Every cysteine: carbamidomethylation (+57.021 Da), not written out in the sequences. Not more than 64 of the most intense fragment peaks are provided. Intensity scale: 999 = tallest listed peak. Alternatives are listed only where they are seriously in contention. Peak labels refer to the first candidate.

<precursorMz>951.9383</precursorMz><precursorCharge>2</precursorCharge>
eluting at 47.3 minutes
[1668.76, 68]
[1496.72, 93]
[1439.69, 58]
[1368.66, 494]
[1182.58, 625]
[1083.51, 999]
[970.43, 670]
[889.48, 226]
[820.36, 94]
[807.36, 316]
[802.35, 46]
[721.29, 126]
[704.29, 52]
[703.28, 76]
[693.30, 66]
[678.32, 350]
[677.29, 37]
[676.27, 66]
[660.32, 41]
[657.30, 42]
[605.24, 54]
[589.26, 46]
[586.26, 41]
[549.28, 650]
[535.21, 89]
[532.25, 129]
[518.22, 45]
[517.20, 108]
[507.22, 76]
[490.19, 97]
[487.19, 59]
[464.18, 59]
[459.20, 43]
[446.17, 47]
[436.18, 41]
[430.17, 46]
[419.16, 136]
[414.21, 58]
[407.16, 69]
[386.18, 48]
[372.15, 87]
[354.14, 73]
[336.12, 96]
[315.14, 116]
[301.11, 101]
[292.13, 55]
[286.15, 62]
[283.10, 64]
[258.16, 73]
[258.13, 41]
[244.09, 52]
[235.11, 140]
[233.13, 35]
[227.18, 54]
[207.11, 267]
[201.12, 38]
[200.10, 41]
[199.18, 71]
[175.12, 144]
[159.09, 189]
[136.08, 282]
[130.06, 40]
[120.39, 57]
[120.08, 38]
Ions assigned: 175.12 is y1; 549.28 is y4; 678.32 is y5; 807.36 is y6; 970.43 is y7; 1083.51 is y8; 1182.58 is y9; 1368.66 is y10; 1439.69 is y11; 1496.72 is y12; 1668.76 is y14; 235.11 is b2; 292.13 is b3; 407.16 is b4; 464.18 is b5; 535.21 is b6; 721.29 is b7; 820.36 is b8; 532.25 is y4-NH3; 660.32 is y5-H2O; 446.17 is b5-H2O; 517.20 is b6-H2O; 703.28 is b7-H2O; 802.35 is b8-H2O; 207.11 is a2; 436.18 is a5; 507.22 is a6; 693.30 is a7; 244.09 is internal-DGA; 258.16 is internal-WV-CO; 286.15 is internal-WV; 301.11 is internal-GDGA; 315.14 is internal-GAW; 336.12 is internal-YGD; 414.21 is internal-GAWV; 430.17 is internal-DGAW; 136.08 is Y immonium; 159.09 is W immonium
ID: AYGDGAWVLYEEPNYR
Confidence in the match: near certain
Alternatives: none close
PTMs: none | Chemical formula: C88H119N21O27 | Calculated mass: 1901.8584 Da | Precursor mass error: +1.9 ppm | Backbone bonds with an ion: 12 of 15 | Residues the ladder does not order: A1-Y2, P13-Y15

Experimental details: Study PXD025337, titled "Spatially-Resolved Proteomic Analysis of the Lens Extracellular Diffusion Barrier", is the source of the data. In terms of species, the sample is from Bos taurus. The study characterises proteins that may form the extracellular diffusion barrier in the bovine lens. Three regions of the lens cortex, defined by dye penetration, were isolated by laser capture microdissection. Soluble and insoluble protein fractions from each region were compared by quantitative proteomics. Proteolysis was carried out with trypsin. The mass spectrometer used was Q Exactive Plus, with HCD as the fragmentation method.